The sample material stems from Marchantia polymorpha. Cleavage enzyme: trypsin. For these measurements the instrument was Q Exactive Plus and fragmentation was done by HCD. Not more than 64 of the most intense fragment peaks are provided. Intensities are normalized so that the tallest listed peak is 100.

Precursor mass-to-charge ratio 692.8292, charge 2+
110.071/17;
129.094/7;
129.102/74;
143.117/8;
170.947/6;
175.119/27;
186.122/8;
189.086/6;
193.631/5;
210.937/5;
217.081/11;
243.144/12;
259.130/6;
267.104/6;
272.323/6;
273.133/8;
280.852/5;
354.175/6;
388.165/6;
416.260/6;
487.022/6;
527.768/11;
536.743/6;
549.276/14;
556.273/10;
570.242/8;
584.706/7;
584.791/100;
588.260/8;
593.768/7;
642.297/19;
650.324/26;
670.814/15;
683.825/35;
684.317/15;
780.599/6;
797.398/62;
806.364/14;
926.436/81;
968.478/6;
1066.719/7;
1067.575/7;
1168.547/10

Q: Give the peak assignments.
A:
175.12: y1 +R
549.28: y4 +C(+57.02)TL
650.32: y5 +T
797.40: y6 +F
926.44: y7 +E
527.77: y8²⁺ +K
556.27: y9²⁺ +G
584.79: y10²⁺ +G
642.30: y11²⁺ +D
217.08: b2 +TD
588.26: b6
570.24: b6-H2O
189.09: a2
683.83: precursor-H2O²⁺
684.32: precursor-NH3²⁺
186.12: internal GK
243.14: internal GGK

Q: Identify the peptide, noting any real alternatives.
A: TDGGKEFTC(+57.02)TLR
Conf.: 99%
Other candidates: none close

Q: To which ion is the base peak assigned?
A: m/z 584.791 corresponds to y10²⁺, i.e. the last 10 residues (GGKEFTCTLR), charge 2+.